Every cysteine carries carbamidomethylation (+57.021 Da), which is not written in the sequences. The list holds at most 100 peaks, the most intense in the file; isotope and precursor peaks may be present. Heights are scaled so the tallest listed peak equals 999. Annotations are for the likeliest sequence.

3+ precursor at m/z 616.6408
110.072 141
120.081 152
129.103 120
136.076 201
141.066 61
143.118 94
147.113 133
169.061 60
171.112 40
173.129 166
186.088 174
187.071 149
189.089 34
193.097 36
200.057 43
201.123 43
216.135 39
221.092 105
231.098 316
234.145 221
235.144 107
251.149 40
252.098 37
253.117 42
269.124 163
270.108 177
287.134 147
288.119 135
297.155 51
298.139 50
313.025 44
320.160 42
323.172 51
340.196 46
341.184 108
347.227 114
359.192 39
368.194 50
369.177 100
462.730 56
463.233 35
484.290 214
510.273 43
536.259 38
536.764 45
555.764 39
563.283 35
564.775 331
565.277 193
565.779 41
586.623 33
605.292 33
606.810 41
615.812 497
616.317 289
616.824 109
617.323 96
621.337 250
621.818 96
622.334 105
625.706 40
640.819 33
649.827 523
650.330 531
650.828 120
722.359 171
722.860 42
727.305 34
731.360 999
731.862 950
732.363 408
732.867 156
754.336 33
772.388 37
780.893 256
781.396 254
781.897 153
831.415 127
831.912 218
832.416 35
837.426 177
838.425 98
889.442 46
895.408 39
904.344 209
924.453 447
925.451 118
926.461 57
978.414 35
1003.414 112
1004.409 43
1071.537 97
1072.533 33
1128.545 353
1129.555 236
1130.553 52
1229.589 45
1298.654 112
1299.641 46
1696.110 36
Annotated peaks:
147.113 → y1 +K
234.145 → y2 +S
347.227 → y3 +L
484.290 → y4 +H
621.337 → y5 +H
837.426 → y7 +SE
924.453 → y8 +S
462.730 → y8^2+
1071.537 → y9 +F
536.259 → y9^2+
1128.545 → y10 +G
564.775 → y10^2+
1298.654 → y12 +GL
649.827 → y12^2+
731.360 → y13^2+ +Y
780.893 → y14^2+ +V
831.415 → y15^2+ +T
186.088 → b2 +AN
287.134 → b3 +T
129.103 → y1-18
216.135 → y2-18
555.764 → y10-18^2+
640.819 → y12-18^2+
722.359 → y13-18^2+
772.388 → y14-17^2+
169.061 → b2-17
269.124 → b3-18
270.108 → b3-17
368.194 → b4-18
369.177 → b4-17
143.118 → int. GL-28
171.112 → int. GL
173.129 → int. TV-28
193.097 → int. YG-28
201.123 → int. TV
221.092 → int. YG
251.149 → int. HL
320.160 → int. VYG
110.072 → imm H
120.081 → imm F
136.076 → imm Y
463.233 → y8^2+ M+1
536.764 → y9^2+ M+1
565.277 → y10^2+ M+1
565.779 → y10^2+ M+2
622.334 → y5 M+1
650.330 → y12^2+ M+1
650.828 → y12^2+ M+2
722.860 → y13-18^2+ M+1
731.862 → y13^2+ M+1
732.363 → y13^2+ M+2
732.867 → y13^2+ M+3
781.396 → y14^2+ M+1
781.897 → y14^2+ M+2
831.912 → y15^2+ M+1
832.416 → y15^2+ M+2
838.425 → y7 M+1
925.451 → y8 M+1
926.461 → y8 M+2
1072.533 → y9 M+1
1129.555 → y10 M+1
1130.553 → y10 M+2
Sequences that fit:
* ANTVYGLGFSSEHHLSK isolated at M+1, 90%
Elemental formula: C82H123N23O26
Explained intensity: 76%
Cleavages seen: 13 of 16
Species: Homo sapiens
Residues the ladder does not order: A1-N2, G6-L7, S11-E12

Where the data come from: Taxonomy: Homo sapiens. For digestion, trypsin was used. Fragmentation technique: HCD.